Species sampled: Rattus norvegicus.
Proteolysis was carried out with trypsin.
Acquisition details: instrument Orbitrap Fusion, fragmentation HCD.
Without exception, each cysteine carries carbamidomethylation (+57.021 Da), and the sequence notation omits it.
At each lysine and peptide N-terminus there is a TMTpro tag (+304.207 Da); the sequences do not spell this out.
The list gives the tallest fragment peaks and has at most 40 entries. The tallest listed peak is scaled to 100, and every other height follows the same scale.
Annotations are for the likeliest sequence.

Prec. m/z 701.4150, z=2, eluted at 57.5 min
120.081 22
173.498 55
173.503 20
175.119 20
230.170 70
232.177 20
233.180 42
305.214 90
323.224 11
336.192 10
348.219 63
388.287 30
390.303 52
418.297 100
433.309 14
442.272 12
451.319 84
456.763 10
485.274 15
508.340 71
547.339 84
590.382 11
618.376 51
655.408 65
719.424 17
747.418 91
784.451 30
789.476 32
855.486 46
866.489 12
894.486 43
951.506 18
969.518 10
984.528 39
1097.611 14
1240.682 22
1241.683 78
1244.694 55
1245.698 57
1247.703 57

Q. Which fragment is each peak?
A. b1 at 418.297; b4 at 747.418; intact tag at 305.214; b2 at 547.339; y1 at 451.319; y2 at 508.340; y3 at 655.408; a1 at 390.303; b3 at 618.376; y5 at 855.486; b5 at 894.486; y6 at 984.528; y4 at 784.451; imm(F) at 120.081; b6 at 951.506; a4 at 719.424; y1-H2O at 433.309; a5 at 866.489; a3 at 590.382

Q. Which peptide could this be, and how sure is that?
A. LEAEFGK
Est. probability: 0.99

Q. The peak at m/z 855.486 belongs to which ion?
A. At m/z 855.486 the ion is y5, which denotes the last 5 residues (AEFGK), charge 1+.